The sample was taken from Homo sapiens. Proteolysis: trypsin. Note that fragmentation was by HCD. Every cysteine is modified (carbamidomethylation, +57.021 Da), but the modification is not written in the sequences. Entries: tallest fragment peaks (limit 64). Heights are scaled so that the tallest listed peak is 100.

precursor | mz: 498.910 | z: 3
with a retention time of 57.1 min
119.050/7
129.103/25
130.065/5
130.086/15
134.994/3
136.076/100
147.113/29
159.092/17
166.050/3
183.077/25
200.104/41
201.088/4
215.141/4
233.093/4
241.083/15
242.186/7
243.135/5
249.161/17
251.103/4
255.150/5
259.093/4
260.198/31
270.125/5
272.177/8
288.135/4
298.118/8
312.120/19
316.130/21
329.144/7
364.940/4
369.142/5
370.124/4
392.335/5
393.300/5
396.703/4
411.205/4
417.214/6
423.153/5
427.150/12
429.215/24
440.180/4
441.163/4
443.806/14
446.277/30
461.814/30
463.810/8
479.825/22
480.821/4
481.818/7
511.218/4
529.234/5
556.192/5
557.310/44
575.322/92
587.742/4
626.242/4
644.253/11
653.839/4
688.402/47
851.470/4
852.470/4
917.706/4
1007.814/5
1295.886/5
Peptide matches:
#1 AQEEADYIEWLK | 0.99
Modified residues: none; Calculated monoisotopic mass: 1493.7038 Da; Share of listed intensity explained: 75%; Backbone bonds with an ion: 9 of 11; Source protein: Protein KRI1 homolog (KRI1, Q8N9T8); Position in protein: 196-207; Organism: Homo sapiens
Fragment matches: 136.076 [imm Y] | 575.322 [y4] | 688.402 [y5] | 557.310 [y4-H2O] | 200.104 [b2] | 260.198 [y2] | 446.277 [y3] | 147.113 [y1] | 129.103 [y1-H2O] | 183.077 [b2-NH3] | 429.215 [internal-IEW] | 316.130 [internal-EW] | 312.120 [b3-NH3] | 159.092 [imm W] | 241.083 [internal-EE-H2O] | 130.086 [y1-NH3] | 644.253 [b6] | 298.118 [internal-EW-H2O] | 329.144 [b3] | 242.186 [y2-H2O] | 243.135 [internal-IE] | 529.234 [b5] | 852.470 [y6 M+1] | 288.135 [internal-EW-CO] | 851.470 [y6] | 511.218 [b5-H2O] | 626.242 [b6-H2O] | 215.141 [internal-IE-CO] | 440.180 [b4-H2O] | 201.088 [internal-EA] | 441.163 [b4-NH3] | 259.093 [internal-EE] | 411.205 [internal-IEW-H2O]